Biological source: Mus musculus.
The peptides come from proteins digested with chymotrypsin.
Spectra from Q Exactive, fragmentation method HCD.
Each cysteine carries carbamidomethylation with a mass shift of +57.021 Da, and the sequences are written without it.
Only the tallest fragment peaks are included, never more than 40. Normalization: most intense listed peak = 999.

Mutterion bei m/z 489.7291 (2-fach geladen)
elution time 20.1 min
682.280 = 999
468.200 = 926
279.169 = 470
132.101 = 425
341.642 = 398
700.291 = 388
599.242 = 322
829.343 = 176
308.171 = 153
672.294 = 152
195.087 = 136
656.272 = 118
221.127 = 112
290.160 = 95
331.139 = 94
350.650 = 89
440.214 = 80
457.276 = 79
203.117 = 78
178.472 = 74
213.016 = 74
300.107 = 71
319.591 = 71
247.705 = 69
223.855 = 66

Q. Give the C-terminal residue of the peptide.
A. Leucine or isoleucine, symbol L/I.

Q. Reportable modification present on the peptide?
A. No modifications to list.

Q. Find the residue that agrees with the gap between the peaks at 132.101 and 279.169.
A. The interval measures 147.068 and matches phenylalanine (F), residue mass 147.068.

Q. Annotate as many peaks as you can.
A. 132.101 -> y1+; 279.169 -> y2+; 195.087 -> b2+; 308.171 -> b3+; 468.200 -> b4+; 599.242 -> b5+; 700.291 -> b6+; 350.650 -> b6++; 290.160 -> b3-H2O+; 682.280 -> b6-H2O+; 341.642 -> b6-H2O++; 829.343 -> b7-H2O+; 672.294 -> a6+

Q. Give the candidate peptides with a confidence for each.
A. HGICMTFL [99%]

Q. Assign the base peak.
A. The ion at m/z 682.280 is b6-H2O+, corresponding to the first 6 residues (HGICMT), charge 1+ after loss of water.

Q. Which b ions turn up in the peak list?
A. b2, b3, b4, b5 and b6.

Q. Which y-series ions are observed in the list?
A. y1 and y2.

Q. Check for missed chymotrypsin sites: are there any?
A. 1; cleavage was missed after F7.